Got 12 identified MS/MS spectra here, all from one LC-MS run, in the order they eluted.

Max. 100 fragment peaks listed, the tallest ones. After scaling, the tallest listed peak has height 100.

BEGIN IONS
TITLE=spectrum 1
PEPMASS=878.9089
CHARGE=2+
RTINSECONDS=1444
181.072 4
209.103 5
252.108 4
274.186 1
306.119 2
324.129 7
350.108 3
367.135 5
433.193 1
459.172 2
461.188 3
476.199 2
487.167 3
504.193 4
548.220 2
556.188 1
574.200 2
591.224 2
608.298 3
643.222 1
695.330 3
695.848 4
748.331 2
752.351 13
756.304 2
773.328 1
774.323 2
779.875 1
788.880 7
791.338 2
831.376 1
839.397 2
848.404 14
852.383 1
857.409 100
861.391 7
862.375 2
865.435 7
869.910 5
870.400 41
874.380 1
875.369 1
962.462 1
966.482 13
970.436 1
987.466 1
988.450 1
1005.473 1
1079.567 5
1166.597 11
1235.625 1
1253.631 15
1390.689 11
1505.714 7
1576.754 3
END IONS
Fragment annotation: 870.400: prec-NH3^2, 1253.631: y13, 848.404: y9-NH3, 752.351: y8, 966.482: y10, 1166.597: y12, 1390.689: y14, 865.435: y9, 788.880: y16^2, 324.129: int ADH, 1505.714: y15, 1079.567: y11, 367.135: b3, 869.910: prec-H2O^2, 695.848: y14^2, 504.193: b4, 181.072: b1, 252.108: b2, 1576.754: y16, 695.330: y7, 608.298: y6, 591.224: b5, 476.199: a4, 791.338: b7, 773.328: b7-H2O, 874.380: b8-H2O, 779.875: y16-H2O^2, 1235.625: y13-H2O, 1005.473: b9, 987.466: b9-H2O
Proposed sequence: [+43.0058]-HADHSSLTLGSGSSTTR
Reliability: secure, 99%
Species: Homo sapiens

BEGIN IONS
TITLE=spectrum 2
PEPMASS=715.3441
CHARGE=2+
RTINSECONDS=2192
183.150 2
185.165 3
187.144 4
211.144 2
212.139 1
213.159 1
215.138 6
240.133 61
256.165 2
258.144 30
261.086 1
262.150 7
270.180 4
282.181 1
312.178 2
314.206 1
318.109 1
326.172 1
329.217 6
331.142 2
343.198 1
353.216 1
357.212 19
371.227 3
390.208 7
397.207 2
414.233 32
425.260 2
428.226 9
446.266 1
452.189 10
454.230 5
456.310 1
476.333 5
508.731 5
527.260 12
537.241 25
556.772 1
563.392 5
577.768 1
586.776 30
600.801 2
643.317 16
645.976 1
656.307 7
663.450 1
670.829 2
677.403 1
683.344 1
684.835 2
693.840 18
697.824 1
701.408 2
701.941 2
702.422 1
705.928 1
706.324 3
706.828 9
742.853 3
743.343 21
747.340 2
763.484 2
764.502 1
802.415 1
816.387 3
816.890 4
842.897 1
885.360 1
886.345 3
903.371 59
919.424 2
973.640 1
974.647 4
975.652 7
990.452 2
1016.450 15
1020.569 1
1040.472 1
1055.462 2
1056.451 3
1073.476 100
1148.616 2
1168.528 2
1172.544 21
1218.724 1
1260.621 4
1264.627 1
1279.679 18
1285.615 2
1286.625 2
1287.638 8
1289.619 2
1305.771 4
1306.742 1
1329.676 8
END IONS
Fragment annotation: 1073.476: y9, 240.133: b2-H2O, 903.371: y7, 414.233: b4, 586.776: y10^2, 258.144: b2, 537.241: y9^2, 743.343: y6, 1172.544: y10, 357.212: b3, 643.317: y11^2, 1016.450: y8, 452.189: y7^2, 706.828: prec-NH3^2, 390.208: y3, 262.150: y2, 656.307: y5, 329.217: a3, 508.731: y8^2, 270.180: int LVG, 886.345: y7-NH3, 1056.451: y9-NH3, 185.165: int LV-CO, 1055.462: y9-H2O, 331.142: int GIC[+57.0215], 1168.528: b10, 885.360: y7-H2O, 1040.472: b9, 213.159: int LV, 577.768: y10-H2O^2
Proposed sequence: [+43.0058]-TLVGIC[+57.0215]SEHQSR
Reliability: secure, 99%
Species: Homo sapiens

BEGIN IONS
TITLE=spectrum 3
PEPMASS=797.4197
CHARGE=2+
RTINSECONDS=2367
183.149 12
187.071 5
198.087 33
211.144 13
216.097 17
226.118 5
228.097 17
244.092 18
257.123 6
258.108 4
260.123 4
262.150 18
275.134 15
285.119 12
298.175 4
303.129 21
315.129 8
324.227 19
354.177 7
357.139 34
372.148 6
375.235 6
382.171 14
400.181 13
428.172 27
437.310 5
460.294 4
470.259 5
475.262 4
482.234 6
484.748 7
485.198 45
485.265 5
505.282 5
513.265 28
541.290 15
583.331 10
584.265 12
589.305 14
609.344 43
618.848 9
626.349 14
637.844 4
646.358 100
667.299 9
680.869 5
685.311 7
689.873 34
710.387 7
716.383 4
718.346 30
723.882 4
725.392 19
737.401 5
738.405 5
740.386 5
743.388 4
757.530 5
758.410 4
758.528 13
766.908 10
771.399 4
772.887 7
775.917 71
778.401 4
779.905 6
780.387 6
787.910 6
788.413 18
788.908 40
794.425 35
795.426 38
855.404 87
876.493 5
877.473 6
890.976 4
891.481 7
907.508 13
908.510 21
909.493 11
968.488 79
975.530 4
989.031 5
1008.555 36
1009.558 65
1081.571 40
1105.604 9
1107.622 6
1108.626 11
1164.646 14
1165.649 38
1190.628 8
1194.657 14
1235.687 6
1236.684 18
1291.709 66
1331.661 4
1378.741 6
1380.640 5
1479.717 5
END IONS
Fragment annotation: 646.358: y11^2, 855.404: y7, 968.488: y8, 1291.709: y11, 1081.571: y9, 788.908: prec-NH3^2, 689.873: y12^2, 198.087: b2-H2O, 718.346: y6, 513.265: b5, 303.129: b3, 725.392: y13^2, 324.227: int PII, 788.413: prec-H2O^2, 244.092: int EN, 262.150: y2, 216.097: b2, 275.134: a3, 541.290: y9^2, 626.349: b6, 589.305: y5, 382.171: b4-H2O, 1194.657: y10, 400.181: b4, 211.144: int PI, 183.149: int PI-CO, 285.119: b3-H2O, 484.748: y8^2, 1378.741: y12, 876.493: b8, 437.310: int PIIL, 680.869: y12-H2O^2, 298.175: int SPI, 716.383: y13-H2O^2, 637.844: y11-NH3^2, 475.262: y4
Proposed sequence: [+43.0058]-TASPIILHENNVSR
Reliability: secure, 99%
Species: Homo sapiens

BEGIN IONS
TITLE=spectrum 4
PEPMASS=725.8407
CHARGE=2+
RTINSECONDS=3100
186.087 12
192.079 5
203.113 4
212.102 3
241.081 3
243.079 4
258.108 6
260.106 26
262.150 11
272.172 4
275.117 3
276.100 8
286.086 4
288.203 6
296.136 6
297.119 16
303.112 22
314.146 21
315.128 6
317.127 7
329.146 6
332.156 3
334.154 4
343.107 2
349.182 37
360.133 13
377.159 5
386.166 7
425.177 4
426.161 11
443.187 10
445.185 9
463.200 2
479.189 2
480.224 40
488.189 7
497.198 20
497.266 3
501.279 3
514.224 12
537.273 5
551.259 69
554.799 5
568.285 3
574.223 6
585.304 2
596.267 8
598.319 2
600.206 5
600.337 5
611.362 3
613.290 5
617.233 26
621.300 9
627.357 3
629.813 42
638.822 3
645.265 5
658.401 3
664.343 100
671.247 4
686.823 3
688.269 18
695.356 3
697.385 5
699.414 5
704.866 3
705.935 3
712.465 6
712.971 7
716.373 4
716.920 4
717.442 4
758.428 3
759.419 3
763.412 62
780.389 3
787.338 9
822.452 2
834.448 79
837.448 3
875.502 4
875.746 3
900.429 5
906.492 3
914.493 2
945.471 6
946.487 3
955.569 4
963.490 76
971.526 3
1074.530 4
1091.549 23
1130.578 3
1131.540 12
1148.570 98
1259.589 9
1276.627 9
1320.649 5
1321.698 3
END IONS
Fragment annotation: 664.343: y6, 1148.570: y11, 834.448: y8, 963.490: y9, 551.259: y5, 763.412: y7, 629.813: y12-H2O^2, 480.224: y4, 349.182: y3, 617.233: b5, 1091.549: y10, 303.112: b2, 314.146: int QGQ, 688.269: b6, 297.119: int GQE-H2O, 360.133: b3, 186.087: int QG, 1131.540: y11-NH3, 262.150: y2, 443.187: int QGQE, 787.338: b7, 1276.627: y12, 488.189: b4, 386.166: int GQEA, 258.108: int QE, 315.128: int GQE, 329.146: int QEA, 537.273: y10-H2O^2, 600.206: b5-NH3, 900.429: b8, 286.086: b2-NH3, 1074.530: y10-NH3, 671.247: b6-NH3, 275.117: a2, 638.822: y12^2, 332.156: y3-NH3, 343.107: b3-NH3, 463.200: y4-NH3
Proposed sequence: [+43.0058]-MQGQEAVLAMSSR
Reliability: secure, 99%
Species: Homo sapiens

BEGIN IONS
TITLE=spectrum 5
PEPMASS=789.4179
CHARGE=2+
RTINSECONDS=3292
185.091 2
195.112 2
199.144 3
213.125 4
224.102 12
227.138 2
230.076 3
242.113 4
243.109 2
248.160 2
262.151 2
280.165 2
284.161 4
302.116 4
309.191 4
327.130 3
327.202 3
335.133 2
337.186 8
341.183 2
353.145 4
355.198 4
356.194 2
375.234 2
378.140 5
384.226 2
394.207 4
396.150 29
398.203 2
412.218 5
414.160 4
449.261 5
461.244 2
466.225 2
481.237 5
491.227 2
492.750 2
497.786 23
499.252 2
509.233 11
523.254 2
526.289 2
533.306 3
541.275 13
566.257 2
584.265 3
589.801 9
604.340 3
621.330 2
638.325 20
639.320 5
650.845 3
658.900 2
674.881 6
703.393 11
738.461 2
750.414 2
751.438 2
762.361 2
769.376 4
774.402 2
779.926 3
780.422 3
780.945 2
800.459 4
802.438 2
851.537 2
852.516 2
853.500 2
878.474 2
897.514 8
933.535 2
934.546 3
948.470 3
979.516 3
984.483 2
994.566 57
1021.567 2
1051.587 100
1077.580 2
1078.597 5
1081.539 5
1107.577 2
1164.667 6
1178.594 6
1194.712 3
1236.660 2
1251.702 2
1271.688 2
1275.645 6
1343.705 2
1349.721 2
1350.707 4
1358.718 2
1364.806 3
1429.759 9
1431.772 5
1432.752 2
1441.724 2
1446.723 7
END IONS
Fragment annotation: 1051.587: y11, 994.566: y10, 396.150: b4-H2O, 497.786: y10^2, 224.102: int GPS-H2O, 509.233: b5-H2O, 703.393: y15^2, 897.514: y9, 674.881: y14^2, 1164.667: y12, 449.261: y9^2, 242.113: int GPS, 800.459: y8, 414.160: b4, 355.198: int GPSL, 327.130: b3, 533.306: y5, 604.340: y6, 584.265: b6, 230.076: b2, 1251.702: y13, 262.151: y2, 185.091: int PS, 195.112: int PP, 566.257: b6-H2O, 375.234: y3
Proposed sequence: [+43.0058]-EGPSLGPPPVASALSR
Reliability: secure, 99%
Species: Homo sapiens

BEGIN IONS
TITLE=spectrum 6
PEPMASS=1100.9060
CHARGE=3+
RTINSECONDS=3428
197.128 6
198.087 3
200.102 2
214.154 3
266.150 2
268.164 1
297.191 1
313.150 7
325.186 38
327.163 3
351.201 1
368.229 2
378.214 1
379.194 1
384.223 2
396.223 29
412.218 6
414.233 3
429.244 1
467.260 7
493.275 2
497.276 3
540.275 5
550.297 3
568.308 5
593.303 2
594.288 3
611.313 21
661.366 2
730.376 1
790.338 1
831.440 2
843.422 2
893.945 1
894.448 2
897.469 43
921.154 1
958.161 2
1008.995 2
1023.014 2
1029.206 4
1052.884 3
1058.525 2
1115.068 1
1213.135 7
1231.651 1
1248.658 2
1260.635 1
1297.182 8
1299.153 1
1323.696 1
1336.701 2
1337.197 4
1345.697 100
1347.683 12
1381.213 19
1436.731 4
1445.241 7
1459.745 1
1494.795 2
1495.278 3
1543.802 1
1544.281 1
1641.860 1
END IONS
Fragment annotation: 1345.697: y26^2, 325.186: int PVQ, 396.223: int APVQ, 611.313: b6, 1381.213: y27^2, 1297.182: y25^2, 1213.135: y23^2, 313.150: b3, 1445.241: y28^2, 197.128: int PV, 412.218: b4, 540.275: b5, 1029.206: y30^3, 1337.197: y26-NH3^2, 1436.731: y28-NH3^2, 497.276: y5, 594.288: b6-NH3, 1052.884: y31^3, 198.087: b2-H2O, 200.102: int QA, 384.223: a4, 1336.701: y26-H2O^2, 894.448: y17^2+i, 1008.995: y19^2, 843.422: y16^2, 1058.525: y20^2, 266.150: int APP, 493.275: int PVQAP, 593.303: b6-H2O, 268.164: int APV, 1459.745: y14, 1115.068: y21^2, 893.945: y17^2, 730.376: y14^2
Proposed sequence: [+43.0058]-TAPVQAPPAPVIVTETPEPAMTSGVYRPPGAR
Reliability: probable, 90%
Species: Homo sapiens

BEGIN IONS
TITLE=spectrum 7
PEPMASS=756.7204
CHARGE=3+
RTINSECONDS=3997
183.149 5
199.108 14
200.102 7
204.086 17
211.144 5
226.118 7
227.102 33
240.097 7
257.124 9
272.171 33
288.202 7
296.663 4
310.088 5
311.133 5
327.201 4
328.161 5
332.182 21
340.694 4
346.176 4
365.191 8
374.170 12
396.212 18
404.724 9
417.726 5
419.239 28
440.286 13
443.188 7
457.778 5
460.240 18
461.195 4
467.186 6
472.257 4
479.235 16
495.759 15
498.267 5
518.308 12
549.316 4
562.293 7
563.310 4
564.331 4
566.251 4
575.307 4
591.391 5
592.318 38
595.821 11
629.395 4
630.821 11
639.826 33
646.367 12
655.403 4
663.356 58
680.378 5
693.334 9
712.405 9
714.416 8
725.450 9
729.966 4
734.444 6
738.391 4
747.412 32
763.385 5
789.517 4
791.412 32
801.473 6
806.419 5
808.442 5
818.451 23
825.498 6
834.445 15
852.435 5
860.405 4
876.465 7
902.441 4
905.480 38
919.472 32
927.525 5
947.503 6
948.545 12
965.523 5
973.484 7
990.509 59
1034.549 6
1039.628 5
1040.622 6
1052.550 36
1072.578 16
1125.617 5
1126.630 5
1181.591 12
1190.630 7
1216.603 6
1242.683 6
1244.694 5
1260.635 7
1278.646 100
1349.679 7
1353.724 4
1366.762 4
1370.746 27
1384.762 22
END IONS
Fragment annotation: 1278.646: y11, 990.509: b9, 663.356: b6, 592.318: b5, 905.480: y8, 1052.550: y9, 639.826: y11^2, 227.102: int PE, 272.171: y2, 791.412: b7, 919.472: b8, 747.412: y6, 419.239: y3, 818.451: y7, 332.182: b6^2, 396.212: b7^2, 460.240: b8^2, 479.235: b4, 495.759: b9^2, 199.108: int PE-CO, 374.170: int PEF, 518.308: y4, 646.367: y5, 1181.591: y10, 630.821: y11-H2O^2, 257.124: int QQ, 365.191: b3, 973.484: b9-NH3, 1349.679: y12, 200.102: int AQ, 1260.635: y11-H2O, 1216.603: b11, 328.161: int AQQ, 296.663: b5^2, 902.441: b8-NH3, 472.257: int QVFP
Proposed sequence: [+43.0058]-ALHNLAQQAPEFSATQVFPR
Reliability: secure, 99%
Species: Homo sapiens

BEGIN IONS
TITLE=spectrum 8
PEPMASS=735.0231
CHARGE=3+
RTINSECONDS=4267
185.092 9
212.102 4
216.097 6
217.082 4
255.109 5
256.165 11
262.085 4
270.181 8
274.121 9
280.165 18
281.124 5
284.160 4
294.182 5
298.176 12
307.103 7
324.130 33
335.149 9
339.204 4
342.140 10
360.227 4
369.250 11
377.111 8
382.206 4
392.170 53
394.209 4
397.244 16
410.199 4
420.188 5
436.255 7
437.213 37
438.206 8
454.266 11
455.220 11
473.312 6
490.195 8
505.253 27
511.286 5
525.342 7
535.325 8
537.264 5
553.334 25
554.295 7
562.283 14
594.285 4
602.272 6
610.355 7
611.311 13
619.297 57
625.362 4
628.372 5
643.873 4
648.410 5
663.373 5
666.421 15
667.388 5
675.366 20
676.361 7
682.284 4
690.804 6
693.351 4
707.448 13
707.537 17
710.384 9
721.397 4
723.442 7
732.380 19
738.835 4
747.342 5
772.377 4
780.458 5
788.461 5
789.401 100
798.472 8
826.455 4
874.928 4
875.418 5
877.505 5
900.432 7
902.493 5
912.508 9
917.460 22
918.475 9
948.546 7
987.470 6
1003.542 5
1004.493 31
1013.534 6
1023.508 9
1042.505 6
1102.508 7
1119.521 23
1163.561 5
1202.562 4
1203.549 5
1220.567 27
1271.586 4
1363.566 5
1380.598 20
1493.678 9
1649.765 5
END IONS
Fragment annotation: 789.401: y7, 619.297: y5, 392.170: y3, 437.213: b4-H2O, 324.130: b3-H2O, 1004.493: y9, 505.253: y4, 1220.567: y11, 553.334: int PSIVGV, 1119.521: y10, 917.460: y8, 1380.598: y12, 732.380: y6, 280.165: int PSI-H2O, 397.244: int PSIV, 611.311: b6, 298.176: int PSI, 455.220: b4, 369.250: int IVGV, 454.266: int PSIVG, 256.165: int VGV, 342.140: b3, 274.121: int LC[+57.0215], 1493.678: y13, 1023.508: y19^2, 335.149: y2, 710.384: b7, 185.092: int PS, 490.195: int LC[+57.0215]TD, 377.111: int C[+57.0215]TD, 270.181: int IVG, 900.432: y8-NH3, 554.295: b5, 987.470: y9-NH3, 602.272: y5-NH3, 216.097: int SQ, 690.804: y12^2, 1649.765: y15, 537.264: b5-NH3, 1203.549: y11-NH3, 1363.566: y12-NH3, 255.109: b2, 747.342: y13^2, 594.285: b6-NH3, 693.351: b7-NH3, 772.377: y7-NH3, 217.082: int TD, 874.928: y16^2, 262.085: int C[+57.0215]T, 1202.562: y11-H2O, 682.284: y12-NH3^2, 738.835: y13-NH3^2
Proposed sequence: [+43.0058]-NPSIVGVLC[+57.0215]TDSQGLNLGC[+57.0215]R
Reliability: secure, 99%
Species: Homo sapiens

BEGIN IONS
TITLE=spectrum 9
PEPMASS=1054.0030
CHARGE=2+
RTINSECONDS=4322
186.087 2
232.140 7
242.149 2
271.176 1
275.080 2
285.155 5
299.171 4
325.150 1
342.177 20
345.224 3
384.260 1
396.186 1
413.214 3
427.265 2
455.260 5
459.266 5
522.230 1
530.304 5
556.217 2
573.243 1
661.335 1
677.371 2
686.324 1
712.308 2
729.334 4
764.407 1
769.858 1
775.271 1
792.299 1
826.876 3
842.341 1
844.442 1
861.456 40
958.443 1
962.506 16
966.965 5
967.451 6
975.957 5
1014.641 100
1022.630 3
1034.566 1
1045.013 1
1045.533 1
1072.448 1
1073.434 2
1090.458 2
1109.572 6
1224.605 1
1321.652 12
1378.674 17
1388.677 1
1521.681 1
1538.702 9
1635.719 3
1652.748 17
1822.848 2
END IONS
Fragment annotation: 861.456: y8, 342.177: b3, 1652.748: y15, 1378.674: y13, 962.506: y9, 1321.652: y12, 1538.702: y14, 232.140: y2, 1109.572: y10, 967.451: y18-NH3^2, 530.304: y5, 455.260: b4, 459.266: y4, 285.155: b2, 975.957: y18^2, 299.171: int QGI, 729.334: b6, 345.224: y3, 413.214: int QGIN, 826.876: y15^2, 1635.719: y15-NH3, 427.265: a4, 677.371: y6, 1822.848: y17, 186.087: int QG, 275.080: int NC[+57.0215], 712.308: b6-NH3, 1521.681: y14-NH3, 769.858: y14^2, 764.407: y7, 1224.605: y11, 661.335: y12^2, 325.150: b3-NH3
Proposed sequence: [+43.0058]-LQGINC[+57.0215]GPDFTPSFANLGR
Reliability: secure, 99%
Species: Homo sapiens

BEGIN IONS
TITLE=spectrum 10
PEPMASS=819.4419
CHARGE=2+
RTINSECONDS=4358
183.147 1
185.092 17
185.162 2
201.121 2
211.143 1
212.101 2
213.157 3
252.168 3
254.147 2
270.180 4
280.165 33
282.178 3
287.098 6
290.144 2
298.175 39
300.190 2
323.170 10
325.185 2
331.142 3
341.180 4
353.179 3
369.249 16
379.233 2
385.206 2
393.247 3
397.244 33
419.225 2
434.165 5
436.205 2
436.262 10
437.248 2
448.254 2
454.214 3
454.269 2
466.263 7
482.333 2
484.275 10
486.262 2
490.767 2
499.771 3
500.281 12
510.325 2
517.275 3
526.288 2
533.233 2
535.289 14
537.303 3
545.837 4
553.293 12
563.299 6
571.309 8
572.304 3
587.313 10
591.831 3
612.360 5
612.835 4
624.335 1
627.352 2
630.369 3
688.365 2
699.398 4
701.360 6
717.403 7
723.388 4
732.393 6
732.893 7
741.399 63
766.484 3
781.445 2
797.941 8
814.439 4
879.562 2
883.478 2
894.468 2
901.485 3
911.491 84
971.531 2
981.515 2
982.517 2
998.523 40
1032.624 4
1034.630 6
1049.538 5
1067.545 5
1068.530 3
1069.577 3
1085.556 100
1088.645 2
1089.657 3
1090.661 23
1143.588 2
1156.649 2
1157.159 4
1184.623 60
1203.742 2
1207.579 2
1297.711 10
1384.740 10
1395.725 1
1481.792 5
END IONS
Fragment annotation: 1085.556: y10, 911.491: y8, 741.399: y14^2, 1184.623: y11, 998.523: y9, 298.175: int PSI, 397.244: int PSIV, 280.165: int PSI-H2O, 185.092: int PS, 500.281: y4, 484.275: int PSIVS, 1297.711: y12, 323.170: b3-H2O, 1384.740: y13, 587.313: y5, 571.309: int PSIVSS, 732.893: y14-NH3^2, 732.393: y14-H2O^2, 701.360: y6, 1067.545: y10-H2O, 1481.792: y14, 814.439: y7, 341.180: b3, 1068.530: y10-NH3, 282.178: int SIV-H2O, 213.157: int IV, 385.206: int SSPL, 894.468: y8-NH3, 300.190: int SIV, 185.162: int IV-CO, 454.269: b4, 325.185: int PLN, 254.147: b2, 201.121: int SI, 290.144: y2, 211.143: int PL, 183.147: int PL-CO
Proposed sequence: [+43.0058]-IPSIVSSPLNSPLDR
Reliability: secure, 99%
Species: Homo sapiens

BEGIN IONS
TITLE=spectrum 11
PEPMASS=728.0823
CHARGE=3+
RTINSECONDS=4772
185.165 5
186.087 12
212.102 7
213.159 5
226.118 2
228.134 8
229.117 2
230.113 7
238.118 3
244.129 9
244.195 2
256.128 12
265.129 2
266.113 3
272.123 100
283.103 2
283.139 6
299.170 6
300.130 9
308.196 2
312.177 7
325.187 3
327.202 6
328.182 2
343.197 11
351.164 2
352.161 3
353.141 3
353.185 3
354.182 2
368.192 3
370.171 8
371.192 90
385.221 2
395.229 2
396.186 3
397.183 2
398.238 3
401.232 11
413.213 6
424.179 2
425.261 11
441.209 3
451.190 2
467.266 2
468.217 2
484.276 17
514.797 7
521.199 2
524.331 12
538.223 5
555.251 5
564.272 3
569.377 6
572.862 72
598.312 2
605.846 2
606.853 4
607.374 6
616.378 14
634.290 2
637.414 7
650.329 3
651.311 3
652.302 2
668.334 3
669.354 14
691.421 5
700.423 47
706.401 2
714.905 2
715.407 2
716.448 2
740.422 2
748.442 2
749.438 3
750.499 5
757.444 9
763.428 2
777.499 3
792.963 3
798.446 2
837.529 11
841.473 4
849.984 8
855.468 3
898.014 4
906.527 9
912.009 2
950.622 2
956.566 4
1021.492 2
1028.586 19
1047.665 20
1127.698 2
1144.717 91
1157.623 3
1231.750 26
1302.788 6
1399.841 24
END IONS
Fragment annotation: 272.123: b2, 1144.717: y10, 371.192: b3, 572.862: y10^2, 700.423: y13^2, 1231.750: y11, 1399.841: y13, 1047.665: y9, 484.276: b4, 669.354: b6, 616.378: y11^2, 186.087: int NA, 256.128: int PAS, 524.331: y4, 837.529: y7, 425.261: y3, 343.197: a3, 757.444: y14^2, 244.129: a2, 300.130: int NAN, 906.527: y17^2, 849.984: y16^2, 228.134: int IN, 370.171: int NPAS, 637.414: y5, 312.177: y2, 212.102: int NP, 413.213: int INAN, 1302.788: y12, 283.139: int ANP, 327.202: int VIN, 607.374: y11-H2O^2, 299.170: int INA, 691.421: y13-H2O^2, 213.159: int IV, 185.165: int IV-CO, 750.499: y6, 898.014: y17-NH3^2, 841.473: y16-NH3^2, 792.963: y15^2, 398.238: int VINA, 238.118: int PAS-H2O, 353.185: b3-H2O, 748.442: y14-H2O^2, 1021.492: b10-NH3, 308.196: int PPL, 1127.698: y10-NH3, 397.183: int NANP, 395.229: int SPPL, 598.312: b5
Proposed sequence: [+43.0058]-DIVINANPASPPLSLLVLHR
Reliability: secure, 99%
Species: Homo sapiens

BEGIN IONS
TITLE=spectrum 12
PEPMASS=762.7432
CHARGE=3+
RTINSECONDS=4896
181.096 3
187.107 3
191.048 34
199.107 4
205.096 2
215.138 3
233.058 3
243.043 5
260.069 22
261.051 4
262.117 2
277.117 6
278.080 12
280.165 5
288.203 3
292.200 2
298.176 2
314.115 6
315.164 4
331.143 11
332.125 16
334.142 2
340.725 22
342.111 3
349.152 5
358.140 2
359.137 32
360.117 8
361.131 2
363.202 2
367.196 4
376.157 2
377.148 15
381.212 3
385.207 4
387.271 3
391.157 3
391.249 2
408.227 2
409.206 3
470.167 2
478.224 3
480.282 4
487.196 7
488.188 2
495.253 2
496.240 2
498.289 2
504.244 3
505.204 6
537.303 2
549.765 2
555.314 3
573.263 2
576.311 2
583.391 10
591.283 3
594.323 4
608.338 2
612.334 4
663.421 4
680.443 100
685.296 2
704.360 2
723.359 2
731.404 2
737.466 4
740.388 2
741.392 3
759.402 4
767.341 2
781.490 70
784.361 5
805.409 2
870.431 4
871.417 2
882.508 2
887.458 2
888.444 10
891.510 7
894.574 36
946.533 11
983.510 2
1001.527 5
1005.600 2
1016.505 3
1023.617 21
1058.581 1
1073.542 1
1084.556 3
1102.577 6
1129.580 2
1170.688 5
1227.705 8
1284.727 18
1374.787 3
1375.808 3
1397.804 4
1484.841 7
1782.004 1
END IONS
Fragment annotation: 680.443: y6, 781.490: y7, 894.574: y8, 191.048: b1, 359.137: b3-H2O, 260.069: b2-H2O, 340.725: y6^2, 1023.617: y9, 1284.727: y12, 377.148: b3, 278.080: b2, 946.533: y18-H2O^2, 583.391: y5, 1227.705: y11, 1484.841: y14, 487.196: b4-H2O, 891.510: y17^2, 505.204: b4, 277.117: int FE, 1170.688: y10, 784.361: b7-H2O, 280.165: int PTV-H2O, 349.152: a3, 663.421: y6-NH3, 385.207: int PTVS, 315.164: int SVQ, 199.107: int PT, 1397.804: y13, 387.271: y3, 215.138: int IT, 181.096: int PT-H2O, 288.203: y2, 555.314: int PTVSLG, 187.107: int SV, 334.142: int GFE, 298.176: int PTV, 882.508: y17-H2O^2, 292.200: y5^2, 391.249: y7^2, 498.289: int PTVSL, 205.096: int GF, 262.117: int GGF, 685.296: b6-H2O, 1005.600: y9-H2O, 1782.004: y17
Proposed sequence: [+43.0058]-M[+15.9949]SVQPTVSLGGFEITPPVVLR
Reliability: secure, 99%
Species: Homo sapiens

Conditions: Derived from Homo sapiens. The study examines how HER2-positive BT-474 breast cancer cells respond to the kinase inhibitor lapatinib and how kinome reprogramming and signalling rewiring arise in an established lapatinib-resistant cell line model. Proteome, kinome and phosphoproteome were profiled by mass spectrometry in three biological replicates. The sample: strain: BT-474; material: cultured breast cancer cells; extract: full proteome, hydrophilic strong anion exchange fractionation; fraction: 4. Enzyme: trypsin. Fragmented by HCD.